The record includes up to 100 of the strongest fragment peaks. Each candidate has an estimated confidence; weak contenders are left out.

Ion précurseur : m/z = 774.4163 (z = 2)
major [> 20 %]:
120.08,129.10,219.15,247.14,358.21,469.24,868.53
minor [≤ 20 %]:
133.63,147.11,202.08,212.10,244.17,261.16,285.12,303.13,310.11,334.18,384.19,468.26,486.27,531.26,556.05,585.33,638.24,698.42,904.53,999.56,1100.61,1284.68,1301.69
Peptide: FVSNTMGIIVQPNK (99%)
Bond coverage: 11 of 13 | Protein match: 2-isopropylmalate synthase (leuA, A0A060HHN8) | Protein positions: 262-275 | Species: Nitrososphaera viennensis | Neutral mass: 1546.818 Da | Residues the ladder does not order: F1-V2, G7-I8
Annotated peaks:
219.15  a2
358.21  y3
120.08  imm(F)
868.53  y8
129.10  y1-H2O
247.14  b2
469.24  y4-NH3
1301.69  y12
999.56  y9
698.42  y6
285.12  internal SNT-H2O
202.08  internal SN
486.27  y4
1100.61  y10
303.13  internal SNT
468.26  y4-H2O
212.10  internal PN
334.18  b3
585.33  y5
261.16  y2
531.26  b5-H2O
147.11  y1

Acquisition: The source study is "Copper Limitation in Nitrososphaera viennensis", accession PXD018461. The specimen is from Nitrososphaera viennensis EN76. Experimental condition: strain: EN76; material: cells; treatment: copper limitation (TETA chelator); time: 13 days; extract: TRIzol protein extract. The proteins were cleaved with trypsin. Source instrument: Q Exactive Plus. Where isotope peaks gave a fragment's charge, it was converted to its singly charged m/z.